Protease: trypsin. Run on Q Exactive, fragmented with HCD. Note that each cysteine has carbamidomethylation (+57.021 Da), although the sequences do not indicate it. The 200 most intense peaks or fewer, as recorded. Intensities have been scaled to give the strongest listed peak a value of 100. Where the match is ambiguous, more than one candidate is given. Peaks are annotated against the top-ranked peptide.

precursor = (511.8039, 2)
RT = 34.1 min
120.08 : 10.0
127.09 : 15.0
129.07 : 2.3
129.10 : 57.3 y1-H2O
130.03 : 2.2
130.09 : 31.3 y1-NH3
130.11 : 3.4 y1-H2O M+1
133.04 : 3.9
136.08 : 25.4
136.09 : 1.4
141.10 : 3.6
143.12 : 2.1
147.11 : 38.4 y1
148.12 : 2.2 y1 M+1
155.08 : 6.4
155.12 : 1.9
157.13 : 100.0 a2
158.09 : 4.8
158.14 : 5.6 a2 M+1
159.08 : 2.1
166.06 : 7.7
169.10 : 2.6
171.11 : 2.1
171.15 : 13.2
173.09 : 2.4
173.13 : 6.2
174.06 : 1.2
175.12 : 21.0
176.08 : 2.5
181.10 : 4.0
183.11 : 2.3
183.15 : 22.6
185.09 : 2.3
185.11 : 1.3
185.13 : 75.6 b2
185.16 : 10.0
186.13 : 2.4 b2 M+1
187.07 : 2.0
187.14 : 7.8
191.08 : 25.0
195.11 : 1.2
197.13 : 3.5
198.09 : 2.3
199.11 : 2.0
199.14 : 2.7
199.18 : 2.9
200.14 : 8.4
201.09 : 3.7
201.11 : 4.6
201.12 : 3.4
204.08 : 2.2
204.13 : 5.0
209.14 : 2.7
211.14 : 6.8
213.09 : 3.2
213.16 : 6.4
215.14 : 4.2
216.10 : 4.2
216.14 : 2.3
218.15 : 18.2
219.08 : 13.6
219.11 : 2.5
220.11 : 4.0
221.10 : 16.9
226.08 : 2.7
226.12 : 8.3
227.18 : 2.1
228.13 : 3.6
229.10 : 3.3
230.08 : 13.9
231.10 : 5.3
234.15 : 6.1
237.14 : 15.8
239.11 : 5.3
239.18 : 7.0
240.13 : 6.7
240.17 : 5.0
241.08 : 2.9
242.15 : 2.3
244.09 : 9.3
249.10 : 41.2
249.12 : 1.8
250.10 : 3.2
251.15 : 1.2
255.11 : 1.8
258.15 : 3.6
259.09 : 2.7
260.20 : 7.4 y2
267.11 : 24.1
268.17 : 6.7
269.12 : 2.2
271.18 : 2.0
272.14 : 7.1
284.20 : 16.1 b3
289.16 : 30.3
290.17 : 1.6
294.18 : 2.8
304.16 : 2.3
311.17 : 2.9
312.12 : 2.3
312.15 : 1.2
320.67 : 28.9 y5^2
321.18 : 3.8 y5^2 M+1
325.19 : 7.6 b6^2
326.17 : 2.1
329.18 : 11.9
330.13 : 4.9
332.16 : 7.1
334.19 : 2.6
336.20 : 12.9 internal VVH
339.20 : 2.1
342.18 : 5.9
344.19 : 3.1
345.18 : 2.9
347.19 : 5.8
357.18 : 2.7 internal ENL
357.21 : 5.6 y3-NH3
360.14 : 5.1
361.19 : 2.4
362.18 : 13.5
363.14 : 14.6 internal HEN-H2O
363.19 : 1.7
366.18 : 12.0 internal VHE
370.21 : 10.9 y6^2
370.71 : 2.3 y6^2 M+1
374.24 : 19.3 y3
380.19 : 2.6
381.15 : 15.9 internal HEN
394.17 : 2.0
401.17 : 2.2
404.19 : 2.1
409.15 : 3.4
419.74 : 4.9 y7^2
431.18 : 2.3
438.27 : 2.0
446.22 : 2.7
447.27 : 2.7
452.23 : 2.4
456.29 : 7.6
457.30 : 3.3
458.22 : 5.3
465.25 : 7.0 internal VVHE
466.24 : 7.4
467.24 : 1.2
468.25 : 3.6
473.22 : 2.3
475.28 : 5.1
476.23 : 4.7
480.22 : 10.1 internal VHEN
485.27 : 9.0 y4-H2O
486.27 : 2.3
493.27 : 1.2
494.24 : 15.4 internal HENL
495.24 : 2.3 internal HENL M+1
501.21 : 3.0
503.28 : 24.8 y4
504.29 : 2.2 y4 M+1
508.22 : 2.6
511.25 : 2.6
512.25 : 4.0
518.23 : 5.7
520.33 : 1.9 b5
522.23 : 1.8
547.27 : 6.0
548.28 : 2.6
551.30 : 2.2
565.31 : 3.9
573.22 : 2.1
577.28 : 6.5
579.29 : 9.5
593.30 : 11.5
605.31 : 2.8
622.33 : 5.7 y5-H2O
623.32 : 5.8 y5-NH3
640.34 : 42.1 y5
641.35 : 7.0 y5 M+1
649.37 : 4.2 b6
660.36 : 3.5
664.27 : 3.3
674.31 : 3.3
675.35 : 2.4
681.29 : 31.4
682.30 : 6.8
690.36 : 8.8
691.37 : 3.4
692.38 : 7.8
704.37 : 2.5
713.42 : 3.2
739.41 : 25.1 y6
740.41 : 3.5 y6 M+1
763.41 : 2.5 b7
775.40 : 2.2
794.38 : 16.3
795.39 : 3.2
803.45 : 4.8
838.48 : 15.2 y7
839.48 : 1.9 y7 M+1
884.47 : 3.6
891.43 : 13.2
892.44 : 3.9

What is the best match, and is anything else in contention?
1) ALVVHENLK (confidence 0.99)

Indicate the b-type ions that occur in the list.
b2, b3, b5, b6 and b7.